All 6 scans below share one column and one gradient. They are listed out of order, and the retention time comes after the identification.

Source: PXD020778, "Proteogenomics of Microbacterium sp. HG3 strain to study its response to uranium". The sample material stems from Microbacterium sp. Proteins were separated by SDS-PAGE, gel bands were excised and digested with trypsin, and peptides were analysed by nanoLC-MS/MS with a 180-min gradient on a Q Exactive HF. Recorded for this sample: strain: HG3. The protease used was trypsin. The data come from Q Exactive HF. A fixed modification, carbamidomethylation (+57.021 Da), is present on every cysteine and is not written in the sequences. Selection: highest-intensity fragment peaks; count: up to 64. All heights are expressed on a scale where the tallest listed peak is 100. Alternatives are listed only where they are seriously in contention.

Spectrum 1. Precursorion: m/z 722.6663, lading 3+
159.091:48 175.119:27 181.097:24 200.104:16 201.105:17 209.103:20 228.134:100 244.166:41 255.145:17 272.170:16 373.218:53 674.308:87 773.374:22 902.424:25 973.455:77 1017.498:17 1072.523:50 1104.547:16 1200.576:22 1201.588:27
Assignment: MPWEDAHVQVAEVGEDTPR
Posterior probability: 99%
Labelled peaks:
159.091:48 [Imm-W] 175.119:27 [y1+] 181.097:24 [?] 200.104:16 [?] 201.105:17 [a2+] 209.103:20 [internal-AH] 228.134:100 [internal-VQ] 244.166:41 [?] 255.145:17 [y2-NH3+] 272.170:16 [y2+] 373.218:53 [y3+] 674.308:87 [y6+] 773.374:22 [y7+] 902.424:25 [y8+] 973.455:77 [y9+] 1017.498:17 [?] 1072.523:50 [y10+] 1104.547:16 [?] 1200.576:22 [y11+] 1201.588:27 [y11+ 13C]
Recorded at 60.0 min

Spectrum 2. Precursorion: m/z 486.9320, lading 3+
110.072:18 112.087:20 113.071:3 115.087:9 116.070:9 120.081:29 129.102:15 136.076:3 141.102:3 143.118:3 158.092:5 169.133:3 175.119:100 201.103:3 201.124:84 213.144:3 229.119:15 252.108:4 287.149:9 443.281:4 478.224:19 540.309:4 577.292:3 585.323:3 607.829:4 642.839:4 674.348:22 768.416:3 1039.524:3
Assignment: DLFRPRPVSTDR
Posterior probability: 99%
Labelled peaks:
110.072:18 [?] 112.087:20 [Imm-R-NH3] 113.071:3 [?] 115.087:9 [?] 116.070:9 [?] 120.081:29 [Imm-F] 129.102:15 [?] 136.076:3 [?] 141.102:3 [?] 143.118:3 [?] 158.092:5 [y1-NH3+] 169.133:3 [?] 175.119:100 [y1+] 201.103:3 [?] 201.124:84 [a2+] 213.144:3 [?] 229.119:15 [b2+] 252.108:4 [?] 287.149:9 [?] 443.281:4 [?] 478.224:19 [y4+] 540.309:4 [?] 577.292:3 [y5+] 585.323:3 [b10++] 607.829:4 [?] 642.839:4 [b11++] 674.348:22 [y6+] 768.416:3 [b6-NH3+] 1039.524:3 [?]
Recorded at 24.0 min

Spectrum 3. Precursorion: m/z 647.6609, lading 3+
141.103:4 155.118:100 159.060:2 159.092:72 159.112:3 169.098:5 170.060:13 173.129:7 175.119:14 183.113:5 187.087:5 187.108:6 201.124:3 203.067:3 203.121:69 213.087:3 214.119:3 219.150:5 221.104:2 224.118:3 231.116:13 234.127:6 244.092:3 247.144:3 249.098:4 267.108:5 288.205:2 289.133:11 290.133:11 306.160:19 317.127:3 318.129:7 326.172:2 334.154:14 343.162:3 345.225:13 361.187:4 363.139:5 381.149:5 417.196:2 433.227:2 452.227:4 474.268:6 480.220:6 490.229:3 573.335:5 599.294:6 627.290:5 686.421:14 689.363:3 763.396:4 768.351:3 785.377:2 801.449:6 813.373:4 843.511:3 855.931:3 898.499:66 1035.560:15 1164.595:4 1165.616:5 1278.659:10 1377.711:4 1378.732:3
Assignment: VMWFVNEHPDLVEGIR
Posterior probability: 99%
Labelled peaks:
141.103:4 [?] 155.118:100 [?] 159.060:2 [?] 159.092:72 [Imm-W] 159.112:3 [?] 169.098:5 [?] 170.060:13 [?] 173.129:7 [?] 175.119:14 [y1+] 183.113:5 [?] 187.087:5 [?] 187.108:6 [?] 201.124:3 [?] 203.067:3 [?] 203.121:69 [a2+] 213.087:3 [internal-PD] 214.119:3 [internal-VN] 219.150:5 [internal-FV-CO] 221.104:2 [?] 224.118:3 [?] 231.116:13 [b2+] 234.127:6 [?] 244.092:3 [internal-NE] 247.144:3 [internal-FV] 249.098:4 [internal-EH-H2O] 267.108:5 [internal-EH] 288.205:2 [y2+] 289.133:11 [?] 290.133:11 [internal-MW-CO] 306.160:19 [internal-WF-CO] 317.127:3 [?] 318.129:7 [internal-MW] 326.172:2 [internal-PDL] 334.154:14 [internal-WF] 343.162:3 [internal-VNE] 345.225:13 [y3+] 361.187:4 [internal-FVN] 363.139:5 [?] 381.149:5 [?] 417.196:2 [b3+] 433.227:2 [internal-WFV] 452.227:4 [?] 474.268:6 [y4+] 480.220:6 [internal-VNEH] 490.229:3 [internal-FVNE] 573.335:5 [y5+] 599.294:6 [?] 627.290:5 [?] 686.421:14 [y6+] 689.363:3 [y12++] 763.396:4 [?] 768.351:3 [?] 785.377:2 [?] 801.449:6 [y7+] 813.373:4 [?] 843.511:3 [?] 855.931:3 [y14++] 898.499:66 [y8+] 1035.560:15 [y9+] 1164.595:4 [y10+] 1165.616:5 [?] 1278.659:10 [?] 1377.711:4 [y12+] 1378.732:3 [?]
Recorded at 82.5 min

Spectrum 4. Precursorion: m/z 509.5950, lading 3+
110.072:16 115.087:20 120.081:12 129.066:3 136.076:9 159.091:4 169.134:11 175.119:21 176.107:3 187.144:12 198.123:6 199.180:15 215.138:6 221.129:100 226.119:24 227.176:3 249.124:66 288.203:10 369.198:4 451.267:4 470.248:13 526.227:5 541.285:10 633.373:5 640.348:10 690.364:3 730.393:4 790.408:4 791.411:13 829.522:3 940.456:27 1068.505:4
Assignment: TFIPQGGADVATGHR
Posterior probability: 99%
Labelled peaks:
110.072:16 [Imm-H] 115.087:20 [?] 120.081:12 [Imm-F] 129.066:3 [internal-GA] 136.076:9 [?] 159.091:4 [?] 169.134:11 [?] 175.119:21 [y1+] 176.107:3 [?] 187.144:12 [?] 198.123:6 [internal-PQ-CO] 199.180:15 [?] 215.138:6 [?] 221.129:100 [a2+] 226.119:24 [internal-PQ] 227.176:3 [?] 249.124:66 [b2+] 288.203:10 [?] 369.198:4 [y3+] 451.267:4 [?] 470.248:13 [y4+] 526.227:5 [internal-PQGGAD] 541.285:10 [y5+] 633.373:5 [?] 640.348:10 [y6+] 690.364:3 [?] 730.393:4 [?] 790.408:4 [?] 791.411:13 [?] 829.522:3 [?] 940.456:27 [y10+] 1068.505:4 [y11+]
Recorded at 29.6 min

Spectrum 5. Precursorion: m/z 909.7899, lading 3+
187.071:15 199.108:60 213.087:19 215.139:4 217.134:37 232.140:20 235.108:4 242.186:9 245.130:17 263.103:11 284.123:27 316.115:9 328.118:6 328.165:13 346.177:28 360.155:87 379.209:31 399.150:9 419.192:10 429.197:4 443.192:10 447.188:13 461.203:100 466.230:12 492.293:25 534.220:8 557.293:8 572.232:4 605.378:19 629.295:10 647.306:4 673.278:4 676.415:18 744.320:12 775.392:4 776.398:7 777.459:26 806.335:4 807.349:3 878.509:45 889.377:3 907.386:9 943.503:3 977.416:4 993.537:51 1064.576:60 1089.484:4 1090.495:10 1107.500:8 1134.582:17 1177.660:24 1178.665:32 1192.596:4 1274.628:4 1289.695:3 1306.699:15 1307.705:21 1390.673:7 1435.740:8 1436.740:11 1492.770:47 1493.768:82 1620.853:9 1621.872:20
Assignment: TPFDPDAYSLKGEELADTTALLFGR
Posterior probability: 99%
Labelled peaks:
187.071:15 [internal-DA] 199.108:60 [b2+] 213.087:19 [internal-DP] 215.139:4 [?] 217.134:37 [internal-PF-CO] 232.140:20 [y2+] 235.108:4 [internal-AY] 242.186:9 [internal-LK] 245.130:17 [internal-PF] 263.103:11 [internal-FD] 284.123:27 [internal-PDA] 316.115:9 [internal-GEE] 328.118:6 [?] 328.165:13 [b3-H2O+] 346.177:28 [b3+] 360.155:87 [internal-PFD] 379.209:31 [y3+] 399.150:9 [internal-DPDA] 419.192:10 [?] 429.197:4 [internal-GEEL] 443.192:10 [b4-H2O+] 447.188:13 [internal-PDAY] 461.203:100 [b4+] 466.230:12 [?] 492.293:25 [y4+] 534.220:8 [internal-PDAYS] 557.293:8 [?] 572.232:4 [internal-PFDPD] 605.378:19 [y5+] 629.295:10 [?] 647.306:4 [internal-PDAYSL] 673.278:4 [b6+] 676.415:18 [y6+] 744.320:12 [b7+] 775.392:4 [?] 776.398:7 [?] 777.459:26 [y7+] 806.335:4 [?] 807.349:3 [?] 878.509:45 [y8+] 889.377:3 [b8-H2O+] 907.386:9 [b8+] 943.503:3 [?] 977.416:4 [?] 993.537:51 [y9+] 1064.576:60 [y10+] 1089.484:4 [b10-H2O+] 1090.495:10 [?] 1107.500:8 [b10+] 1134.582:17 [?] 1177.660:24 [y11+] 1178.665:32 [y11+ 13C] 1192.596:4 [?] 1274.628:4 [?] 1289.695:3 [?] 1306.699:15 [y12+] 1307.705:21 [y12+ 13C] 1390.673:7 [?] 1435.740:8 [y13+] 1436.740:11 [y13+ 13C] 1492.770:47 [y14+] 1493.768:82 [y14+ 13C] 1620.853:9 [y15+] 1621.872:20 [?]
Recorded at 111.4 min

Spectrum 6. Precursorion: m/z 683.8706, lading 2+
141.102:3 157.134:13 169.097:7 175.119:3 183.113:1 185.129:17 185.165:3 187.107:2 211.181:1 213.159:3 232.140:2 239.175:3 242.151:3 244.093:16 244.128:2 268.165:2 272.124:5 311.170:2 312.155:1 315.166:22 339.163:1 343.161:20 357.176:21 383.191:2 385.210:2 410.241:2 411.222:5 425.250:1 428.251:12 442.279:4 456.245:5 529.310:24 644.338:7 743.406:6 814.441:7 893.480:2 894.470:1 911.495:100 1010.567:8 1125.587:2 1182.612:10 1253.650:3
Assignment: IAGDVPAVDSPIGR
Posterior probability: 99%
Labelled peaks:
141.102:3 [internal-PA-CO] 157.134:13 [a2+] 169.097:7 [internal-PA] 175.119:3 [y1+] 183.113:1 [?] 185.129:17 [b2+] 185.165:3 [?] 187.107:2 [?] 211.181:1 [?] 213.159:3 [?] 232.140:2 [y2+] 239.175:3 [?] 242.151:3 [b3+] 244.093:16 [internal-AGD] 244.128:2 [?] 268.165:2 [internal-VPA] 272.124:5 [internal-GDV] 311.170:2 [?] 312.155:1 [internal-DVP] 315.166:22 [?] 339.163:1 [b4-H2O+] 343.161:20 [internal-AGDV] 357.176:21 [b4+] 383.191:2 [internal-DVPA] 385.210:2 [?] 410.241:2 [?] 411.222:5 [?] 425.250:1 [y4-NH3+] 428.251:12 [a5+] 442.279:4 [y4+] 456.245:5 [b5+] 529.310:24 [y5+] 644.338:7 [y6+] 743.406:6 [y7+] 814.441:7 [y8+] 893.480:2 [y9-H2O+] 894.470:1 [y9-NH3+] 911.495:100 [y9+] 1010.567:8 [y10+] 1125.587:2 [y11+] 1182.612:10 [y12+] 1253.650:3 [y13+]
Recorded at 49.6 min